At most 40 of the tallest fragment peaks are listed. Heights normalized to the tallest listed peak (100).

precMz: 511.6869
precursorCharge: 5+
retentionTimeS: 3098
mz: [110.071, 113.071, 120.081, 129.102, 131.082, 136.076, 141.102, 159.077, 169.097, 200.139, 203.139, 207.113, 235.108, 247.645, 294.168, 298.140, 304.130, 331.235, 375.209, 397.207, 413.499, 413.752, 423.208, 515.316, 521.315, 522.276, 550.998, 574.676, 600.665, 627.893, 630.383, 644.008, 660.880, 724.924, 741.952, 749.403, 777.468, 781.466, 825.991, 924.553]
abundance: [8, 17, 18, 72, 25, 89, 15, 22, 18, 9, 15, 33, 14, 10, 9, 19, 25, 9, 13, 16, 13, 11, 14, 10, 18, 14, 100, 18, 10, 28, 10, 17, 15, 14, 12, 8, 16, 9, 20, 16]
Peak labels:
m/z 110.071: Imm-H
m/z 120.081: Imm-F
m/z 131.082: y2^2
m/z 294.168: b2
m/z 375.209: b6^2
m/z 423.208: b3
m/z 522.276: b4
m/z 749.403: b6
Best match: RHEVININLKNKPEWFFKKN
Probability: 90%
Formula: C119H184N34O29
Theoretical neutral mass: 2553.3968 Da
Cleavages seen: 5 of 19
Protein's organism: Homo sapiens
Observed mass: 2553.398 Da
Stretches of unproven order: R1-H2, I5-N6, I7-K18, K19-N20

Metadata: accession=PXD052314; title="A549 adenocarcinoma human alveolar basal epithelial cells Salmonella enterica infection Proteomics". Species listed for the study: Escherichia coli and Homo sapiens. Sample conditions: strain: A549; material: cells. Note that the peptides were measured with no protease digestion. Fragmentation by HCD; spectra measured on Orbitrap Exploris 480.